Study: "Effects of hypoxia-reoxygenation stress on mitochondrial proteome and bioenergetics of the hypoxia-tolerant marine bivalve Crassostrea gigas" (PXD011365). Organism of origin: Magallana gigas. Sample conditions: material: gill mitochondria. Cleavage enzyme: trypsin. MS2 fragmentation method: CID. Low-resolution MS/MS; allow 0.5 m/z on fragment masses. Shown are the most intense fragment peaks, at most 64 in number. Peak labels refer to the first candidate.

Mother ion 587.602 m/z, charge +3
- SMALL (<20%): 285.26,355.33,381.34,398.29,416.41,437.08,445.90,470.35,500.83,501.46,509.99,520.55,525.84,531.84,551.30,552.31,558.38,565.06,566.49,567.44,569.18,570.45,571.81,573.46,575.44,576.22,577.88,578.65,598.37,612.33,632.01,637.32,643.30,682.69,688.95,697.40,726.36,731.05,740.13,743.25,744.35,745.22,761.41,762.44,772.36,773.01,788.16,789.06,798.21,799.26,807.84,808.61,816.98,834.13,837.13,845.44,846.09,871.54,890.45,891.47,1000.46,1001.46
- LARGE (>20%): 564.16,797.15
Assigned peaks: 470.35: y4, 598.37: y5, 761.41: y6, 890.45: y7, 509.99: y8(2+), 575.44: y9(2+), 632.01: y10(2+), 682.69: y11(2+), 740.13: y12(2+), 797.15: y13(2+), 845.44: y14(2+), 564.16: y14(3+), 398.29: b4, 612.33: b6, 1000.46: b9, 558.38: y14-NH3(3+) or y14-H2O(3+), 762.44: y6 M+1, 891.47: y7 M+1
Call: APNDTLMQEYQDHAK - 99%
Modifications: none
Theoretical neutral mass: 1759.7835 Da
Share of listed intensity explained: 67%